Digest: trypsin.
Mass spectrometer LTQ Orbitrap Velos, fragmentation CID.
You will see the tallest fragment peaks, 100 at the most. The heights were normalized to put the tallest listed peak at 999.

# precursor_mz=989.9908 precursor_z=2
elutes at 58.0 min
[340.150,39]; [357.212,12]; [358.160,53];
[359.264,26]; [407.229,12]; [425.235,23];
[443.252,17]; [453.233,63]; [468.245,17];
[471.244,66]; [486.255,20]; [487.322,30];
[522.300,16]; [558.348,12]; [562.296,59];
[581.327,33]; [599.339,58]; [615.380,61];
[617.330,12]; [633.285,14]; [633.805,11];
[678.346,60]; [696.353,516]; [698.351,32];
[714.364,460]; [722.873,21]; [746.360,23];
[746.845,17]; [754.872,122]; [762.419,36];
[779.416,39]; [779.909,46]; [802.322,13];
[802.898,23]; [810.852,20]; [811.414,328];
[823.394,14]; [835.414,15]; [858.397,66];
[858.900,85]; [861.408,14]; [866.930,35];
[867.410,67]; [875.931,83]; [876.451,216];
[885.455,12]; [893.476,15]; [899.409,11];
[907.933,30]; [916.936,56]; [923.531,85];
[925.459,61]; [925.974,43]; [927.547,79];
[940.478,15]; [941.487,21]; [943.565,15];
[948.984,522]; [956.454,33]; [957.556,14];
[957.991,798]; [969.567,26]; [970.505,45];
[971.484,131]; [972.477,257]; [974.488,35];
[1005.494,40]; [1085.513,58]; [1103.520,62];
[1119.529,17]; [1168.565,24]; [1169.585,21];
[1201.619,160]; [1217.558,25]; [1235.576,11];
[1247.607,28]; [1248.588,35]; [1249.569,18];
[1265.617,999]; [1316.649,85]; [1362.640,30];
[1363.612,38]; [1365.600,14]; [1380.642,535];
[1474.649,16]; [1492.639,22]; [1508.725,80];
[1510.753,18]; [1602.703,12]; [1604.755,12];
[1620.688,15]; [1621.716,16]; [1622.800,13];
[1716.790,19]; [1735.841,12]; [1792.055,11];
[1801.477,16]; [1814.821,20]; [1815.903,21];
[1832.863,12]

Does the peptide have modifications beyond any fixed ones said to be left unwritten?
Yes, record oxidation on M11.

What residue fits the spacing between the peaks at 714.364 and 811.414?
gap=97.050; residue=proline (P); residue mass=97.053

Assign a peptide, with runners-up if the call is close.
EVELKDPYENM(ox)GAQLVK
Reliability: very high, 99%

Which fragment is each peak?
y3 (359.264); y4 (487.322); y6 (615.380); y7 (762.419); y8 (876.451); y9 (1005.494); y10 (1168.565); y11 (1265.617); y12 (1380.642); y13 (1508.725); y13(2+) (754.872); y15(2+) (875.931); y16(2+) (925.459); b3 (358.160); b4 (471.244); b5 (599.339); b6 (714.364); b7 (811.414); b8 (974.488); b9 (1103.520); b10 (1217.558); b13 (1492.639); b14(2+) (810.852); b15(2+) (867.410); b16 (1832.863); b16(2+) (916.936); y11-CH4SO (1201.619); y11-H2O (1247.607); y11-NH3 (1248.588); y12-CH4SO (1316.649); y12-H2O (1362.640); y12-NH3 (1363.612); y13-CH4SO(2+) (722.873); y13-NH3(2+) (746.360); y14-NH3(2+) (802.898); y15-H2O(2+) (866.930); b3-H2O (340.150); b4-H2O (453.233); b5-H2O (581.327); b6-H2O (696.353); b8-H2O (956.454); b9-H2O (1085.513); b13-H2O (1474.649); b14-H2O (1602.703); b15-NH3 (1716.790); b15-H2O(2+) (858.397); b15-NH3(2+) (858.900); b16-H2O(2+) (907.933); prec-CH4SO(2+) (957.991); LKD internal (357.212); ELKD internal (486.255)

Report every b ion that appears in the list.
b3, b4, b5, b6, b7, b8, b9, b10, b13, b14, b15 and b16.

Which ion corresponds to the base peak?
At m/z 1265.617: y11, corresponding to the last 11 residues (PYENMGAQLVK), charge 1+.

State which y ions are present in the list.
y3, y4, y6, y7, y8, y9, y10, y11, y12, y13, y15 and y16.

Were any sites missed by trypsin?
Missed cleavage count: 1; located after K5.